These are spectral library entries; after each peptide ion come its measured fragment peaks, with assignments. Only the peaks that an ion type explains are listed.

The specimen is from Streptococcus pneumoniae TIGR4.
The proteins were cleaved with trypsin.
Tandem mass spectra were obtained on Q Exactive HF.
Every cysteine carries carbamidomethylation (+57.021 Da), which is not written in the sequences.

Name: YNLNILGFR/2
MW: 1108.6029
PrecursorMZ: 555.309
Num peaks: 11
86.0967 20 imm(L/I)
136.0755 100 imm(Y)
200.1385 12 internal-NL-CO
228.1325 13 internal-NL
261.0854 10 b2-NH3
278.1140 47 b2
379.2108 24 y3
492.2949 33 y4
605.3721 18 y5
719.4160 26 y6
832.5012 22 y7
Certainty: 99%

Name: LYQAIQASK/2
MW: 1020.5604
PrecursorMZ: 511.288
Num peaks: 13
86.0970 72 imm(L/I)
101.0718 21 imm(Q)
129.1028 20 y1-H2O
136.0755 100 imm(Y)
147.1141 12 y1
216.1341 9 y2-H2O
249.1605 61 a2
277.1592 14 b2
305.1812 17 y3
364.2141 10 y7-H2O 2+
433.2435 11 y4
546.3273 13 y5
617.3577 14 y6
Certainty: 99%